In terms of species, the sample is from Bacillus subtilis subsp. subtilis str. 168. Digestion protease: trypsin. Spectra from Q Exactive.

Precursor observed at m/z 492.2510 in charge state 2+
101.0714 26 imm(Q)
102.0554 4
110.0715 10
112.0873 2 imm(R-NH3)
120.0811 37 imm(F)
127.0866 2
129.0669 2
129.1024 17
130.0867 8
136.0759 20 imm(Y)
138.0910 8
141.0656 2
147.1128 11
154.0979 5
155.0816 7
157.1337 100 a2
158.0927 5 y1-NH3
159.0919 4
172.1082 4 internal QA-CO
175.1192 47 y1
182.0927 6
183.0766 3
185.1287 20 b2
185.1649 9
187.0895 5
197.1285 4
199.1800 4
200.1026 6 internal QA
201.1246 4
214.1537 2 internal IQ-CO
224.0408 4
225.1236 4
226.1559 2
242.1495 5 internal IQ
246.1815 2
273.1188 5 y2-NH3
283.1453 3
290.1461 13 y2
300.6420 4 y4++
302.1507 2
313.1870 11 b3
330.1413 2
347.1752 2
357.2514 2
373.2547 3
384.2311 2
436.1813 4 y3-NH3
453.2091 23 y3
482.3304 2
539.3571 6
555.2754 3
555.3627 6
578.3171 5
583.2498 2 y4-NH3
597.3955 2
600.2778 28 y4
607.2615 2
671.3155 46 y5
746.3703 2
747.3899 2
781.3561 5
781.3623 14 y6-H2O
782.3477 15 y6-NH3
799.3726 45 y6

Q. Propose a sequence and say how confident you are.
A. AIQAFYDR (prob. 99%)

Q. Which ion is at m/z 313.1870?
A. The ion b3 gives the peak at m/z 313.1870; it corresponds to the first 3 residues (AIQ), charge 1+.

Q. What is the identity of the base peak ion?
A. m/z 157.1337 = a2; the first 2 residues (AI), charge 1+, minus CO.

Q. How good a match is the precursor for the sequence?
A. Against the calculated m/z of 492.2509, the error is +0.2 ppm.

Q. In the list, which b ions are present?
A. b2 and b3.